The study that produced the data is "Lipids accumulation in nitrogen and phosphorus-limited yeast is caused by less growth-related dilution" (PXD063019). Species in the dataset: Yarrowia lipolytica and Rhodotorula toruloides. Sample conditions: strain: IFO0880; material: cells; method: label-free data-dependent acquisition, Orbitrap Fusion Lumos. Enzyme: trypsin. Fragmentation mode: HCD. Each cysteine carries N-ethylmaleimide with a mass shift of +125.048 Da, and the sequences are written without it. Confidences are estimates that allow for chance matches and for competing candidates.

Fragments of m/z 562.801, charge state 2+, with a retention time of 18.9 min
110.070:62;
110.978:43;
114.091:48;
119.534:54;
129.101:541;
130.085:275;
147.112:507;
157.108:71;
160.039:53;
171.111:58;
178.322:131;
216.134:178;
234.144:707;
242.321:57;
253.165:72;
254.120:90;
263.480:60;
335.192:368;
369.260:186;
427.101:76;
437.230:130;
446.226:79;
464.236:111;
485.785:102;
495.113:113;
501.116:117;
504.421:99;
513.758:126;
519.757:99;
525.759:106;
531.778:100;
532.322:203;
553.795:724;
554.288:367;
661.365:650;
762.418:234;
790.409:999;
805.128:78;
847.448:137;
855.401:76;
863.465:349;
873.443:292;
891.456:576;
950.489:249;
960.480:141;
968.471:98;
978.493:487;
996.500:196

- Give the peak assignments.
  147.112 (y1) | 234.144 (y2) | 335.192 (y3) | 464.236 (y4) | 855.401 (y7) | 369.260 (b3) | 532.322 (b4) | 661.365 (b5) | 790.409 (b6) | 891.456 (b7) | 446.226 (b7(2+)) | 978.493 (b8) | 129.101 (y1-H2O) | 130.085 (y1-NH3) | 216.134 (y2-H2O) | 950.489 (y8-H2O) | 253.165 (b2-NH3) | 873.443 (b7-H2O) | 437.230 (b7-H2O(2+)) | 960.480 (b8-H2O) | 762.418 (a6) | 863.465 (a7) | 553.795 (parent-H2O(2+)) | 554.288 (parent-NH3(2+))

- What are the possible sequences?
  RIVYEETSK [99%]

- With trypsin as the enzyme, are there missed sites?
  1, after R1.

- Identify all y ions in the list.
  y1, y2, y3, y4 and y7.

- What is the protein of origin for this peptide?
  Phosphoenolpyruvate carboxykinase (ATP) (AAT19DRAFT_10841, A0A2S9ZY59, Rhodotorula toruloides), residues 193 to 201; number of other genes with the same peptide: 3.

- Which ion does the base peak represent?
  The ion at m/z 790.409 is b6, corresponding to the first 6 residues (RIVYEE), charge 1+.